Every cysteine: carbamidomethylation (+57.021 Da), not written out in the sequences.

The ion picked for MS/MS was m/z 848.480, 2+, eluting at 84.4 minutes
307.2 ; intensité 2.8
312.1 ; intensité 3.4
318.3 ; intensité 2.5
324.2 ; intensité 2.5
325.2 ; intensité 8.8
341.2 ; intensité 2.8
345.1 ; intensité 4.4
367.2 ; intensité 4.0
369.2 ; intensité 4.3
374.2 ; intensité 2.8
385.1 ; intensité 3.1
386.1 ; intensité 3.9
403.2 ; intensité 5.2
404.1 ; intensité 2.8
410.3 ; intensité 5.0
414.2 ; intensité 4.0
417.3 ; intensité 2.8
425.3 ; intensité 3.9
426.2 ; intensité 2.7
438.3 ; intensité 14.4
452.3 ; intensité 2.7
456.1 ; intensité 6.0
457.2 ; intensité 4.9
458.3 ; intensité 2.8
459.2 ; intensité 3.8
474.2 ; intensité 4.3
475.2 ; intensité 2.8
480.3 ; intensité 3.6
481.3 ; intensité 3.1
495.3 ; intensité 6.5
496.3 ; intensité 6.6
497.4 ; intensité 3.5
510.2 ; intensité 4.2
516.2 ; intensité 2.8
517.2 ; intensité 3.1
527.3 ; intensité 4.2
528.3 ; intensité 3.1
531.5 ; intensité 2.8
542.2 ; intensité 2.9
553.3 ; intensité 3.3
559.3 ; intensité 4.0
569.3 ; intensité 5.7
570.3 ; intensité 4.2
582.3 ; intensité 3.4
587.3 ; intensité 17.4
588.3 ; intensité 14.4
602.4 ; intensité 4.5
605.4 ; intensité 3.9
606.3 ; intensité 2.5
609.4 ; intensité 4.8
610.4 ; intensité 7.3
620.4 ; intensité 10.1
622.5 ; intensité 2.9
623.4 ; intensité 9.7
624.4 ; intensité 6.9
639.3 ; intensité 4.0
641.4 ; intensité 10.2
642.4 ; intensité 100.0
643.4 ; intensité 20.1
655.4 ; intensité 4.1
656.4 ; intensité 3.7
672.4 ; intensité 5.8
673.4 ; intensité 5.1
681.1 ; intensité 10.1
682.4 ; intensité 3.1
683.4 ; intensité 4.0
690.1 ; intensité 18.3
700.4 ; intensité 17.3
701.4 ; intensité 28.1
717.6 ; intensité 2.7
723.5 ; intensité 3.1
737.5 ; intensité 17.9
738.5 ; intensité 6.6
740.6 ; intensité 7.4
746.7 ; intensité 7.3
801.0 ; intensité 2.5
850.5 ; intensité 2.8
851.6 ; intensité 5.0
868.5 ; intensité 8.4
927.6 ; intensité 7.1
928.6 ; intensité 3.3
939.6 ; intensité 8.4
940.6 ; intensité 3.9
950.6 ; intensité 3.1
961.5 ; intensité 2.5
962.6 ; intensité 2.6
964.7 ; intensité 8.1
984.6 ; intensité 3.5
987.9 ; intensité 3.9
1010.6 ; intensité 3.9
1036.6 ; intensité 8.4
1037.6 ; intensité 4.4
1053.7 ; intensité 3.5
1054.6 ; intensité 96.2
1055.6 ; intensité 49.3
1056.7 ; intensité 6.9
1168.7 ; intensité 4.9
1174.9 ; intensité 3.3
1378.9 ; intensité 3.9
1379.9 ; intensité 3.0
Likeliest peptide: SETPLIKVADPKVLGE (very strong, 99%)
Modifications: none | Intensity explained: 50% | Bond coverage: 7 of 15 | Source protein: Small ribosomal subunit protein eS12A (rps1201, O14062) | Organism: Schizosaccharomyces pombe | Neutral mass: 1694.945 Da
Peak identities: y6+ 642.4, b10+ 1054.6, y10+ 1055.6, y6+ M+1 643.4, y13++ or b13++ 690.1, b14-H2O++ 737.5, b6+ 641.4, y13-H2O++ or b13-H2O++ 681.1, b6-H2O+ 623.4, b9+ 939.6, b10-H2O+ 1036.6, b8+ 868.5, y9+ 927.6, y10+ M+1 1056.7, b8-NH3+ 851.6, y11+ 1168.7, b5-H2O+ 510.2, y5-H2O+ 527.3, b9+ M+1 940.6, y9+ M+1 928.6, b8-H2O+ 850.5, y4+ 417.3

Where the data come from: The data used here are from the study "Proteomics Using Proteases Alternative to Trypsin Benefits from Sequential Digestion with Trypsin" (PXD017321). This one is from Schizosaccharomyces pombe OY26. Conditions of this sample: strain: oy26; material: whole cell lysate; extract: in-gel digest with GluC. The proteins underwent Glu-C digestion. Fragmentation by CID; spectra measured on LTQ Orbitrap Elite. The fragment scans are low resolution (about ±0.5 m/z).